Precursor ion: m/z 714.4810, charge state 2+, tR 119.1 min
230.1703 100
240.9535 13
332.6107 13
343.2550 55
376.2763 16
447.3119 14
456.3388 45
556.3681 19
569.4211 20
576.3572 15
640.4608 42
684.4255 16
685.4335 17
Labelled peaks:
376.2763,y1+ +K[+229.1629]
447.3119,y2+ +A
576.3572,y3+ +E
343.2550,b1+ +[+229.1629]-L
456.3388,b2+ +L
569.4211,b3+ +L
640.4608,b4+ +A
230.1703,cleaved tag
Candidate sequences:
1. [+229.1629]-LLLALVEAK[+229.1629] - firm, 99%
Mods: a TMT 6/10/11-plex tag on the N-terminus and a TMT 6/10/11-plex tag on K9 | Elemental formula: C62[13C]8H124N12[15N]2O16 | Monoisotopic mass: 1426.9529 Da | Matched intensity: 80% | Backbone bonds with an ion: 7 of 8 | Protein match: Annexin (anxa2a, Q804G9) | Residues: 168-176 | Measured neutral mass: 1426.947 Da

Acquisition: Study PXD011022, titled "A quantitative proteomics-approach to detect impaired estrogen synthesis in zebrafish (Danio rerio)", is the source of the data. The sample under study is from Danio rerio. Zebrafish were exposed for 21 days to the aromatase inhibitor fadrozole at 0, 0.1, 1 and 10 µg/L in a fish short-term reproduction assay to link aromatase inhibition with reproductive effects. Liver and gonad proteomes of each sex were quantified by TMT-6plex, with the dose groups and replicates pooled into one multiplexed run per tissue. Sample details: material: testis; time: 21 days exposure. Cleavage enzyme: trypsin. Acquisition was done on Q Exactive.